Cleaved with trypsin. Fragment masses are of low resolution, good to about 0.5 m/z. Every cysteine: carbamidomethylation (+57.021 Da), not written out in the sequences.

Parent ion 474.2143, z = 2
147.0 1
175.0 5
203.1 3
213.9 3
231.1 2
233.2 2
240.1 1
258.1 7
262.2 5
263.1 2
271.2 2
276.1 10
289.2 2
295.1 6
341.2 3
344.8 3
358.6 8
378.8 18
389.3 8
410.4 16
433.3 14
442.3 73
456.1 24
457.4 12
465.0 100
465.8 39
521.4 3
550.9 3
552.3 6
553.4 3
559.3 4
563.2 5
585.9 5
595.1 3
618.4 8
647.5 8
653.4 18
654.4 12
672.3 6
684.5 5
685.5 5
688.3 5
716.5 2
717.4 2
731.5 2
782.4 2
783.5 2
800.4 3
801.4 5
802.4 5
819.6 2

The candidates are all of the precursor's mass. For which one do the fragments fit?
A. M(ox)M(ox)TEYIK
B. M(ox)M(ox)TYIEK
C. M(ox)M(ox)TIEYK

It's B: M(ox)M(ox)TYIEK.

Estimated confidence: 0.99
Identified fragments: 258.1 -> y2-H2O, 276.1 -> y2, 295.1 -> b2, 389.3 -> y3, 465.0 -> precursor-H2O^2+, 552.3 -> y4, 559.3 -> b4, 653.4 -> y5, 672.3 -> b5, 782.4 -> y6-H2O, 800.4 -> y6, 801.4 -> b6